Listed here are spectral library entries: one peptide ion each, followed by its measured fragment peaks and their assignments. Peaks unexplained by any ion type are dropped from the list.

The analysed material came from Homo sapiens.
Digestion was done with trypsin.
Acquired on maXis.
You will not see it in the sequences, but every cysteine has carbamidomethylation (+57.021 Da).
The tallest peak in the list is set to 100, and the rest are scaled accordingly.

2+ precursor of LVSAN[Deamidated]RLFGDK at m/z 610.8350
353.217	1.99 [b4-18]
461.236	1.67 [y8^2]
561.307	1.63 [y5-18]
579.315	1.96 [y5]
602.334	2.81 [prec-17^2]
717.395	1.94 [y6-18]
735.420	3.98 [y6]
832.431	1.54 [y7-18]
850.438	15.37 [y7]
921.475	9.51 [y8]
990.501	6.69 [y9-18]
1008.511	89.01 [y9]
1074.550	4.03 [b10]
1089.556	2.20 [y10-18]
1107.587	19.09 [y10]
1220.662	100.00 [prec]
Confidence in the match: 0.95